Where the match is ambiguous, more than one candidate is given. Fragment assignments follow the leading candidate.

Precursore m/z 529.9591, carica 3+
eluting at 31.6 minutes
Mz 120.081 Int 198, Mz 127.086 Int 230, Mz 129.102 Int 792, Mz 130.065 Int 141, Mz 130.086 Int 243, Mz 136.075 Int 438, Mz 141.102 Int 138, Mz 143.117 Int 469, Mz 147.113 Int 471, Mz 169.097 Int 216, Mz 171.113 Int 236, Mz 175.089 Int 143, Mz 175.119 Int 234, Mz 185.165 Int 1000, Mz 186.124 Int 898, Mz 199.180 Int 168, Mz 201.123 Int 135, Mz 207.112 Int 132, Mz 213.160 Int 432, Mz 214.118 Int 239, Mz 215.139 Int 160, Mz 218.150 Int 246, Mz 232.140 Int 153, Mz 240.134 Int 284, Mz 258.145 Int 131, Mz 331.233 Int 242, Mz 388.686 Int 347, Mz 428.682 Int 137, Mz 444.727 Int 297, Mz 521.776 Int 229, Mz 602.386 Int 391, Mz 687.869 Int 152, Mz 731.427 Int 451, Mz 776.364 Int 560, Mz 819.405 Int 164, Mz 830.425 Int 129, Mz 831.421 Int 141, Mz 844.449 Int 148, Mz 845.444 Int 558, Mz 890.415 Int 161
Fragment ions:
186.124 a2+
129.102 y1-H2O+
147.113 y1+
731.427 y7+
602.386 y6+
218.150 y2+
130.086 y1-NH3+
331.233 y3+
214.118 b2+
201.123 y2-NH3+
Match: NVEKSEGLEATVLAK 90%
Elemental formula: C68H118N18O25; Calculated mass: 1586.8516 Da; Precursor error: +2.5 ppm; Intensity explained: 34%; Bonds covered: 6 of 14; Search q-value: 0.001

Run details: The digesting enzyme was trypsin.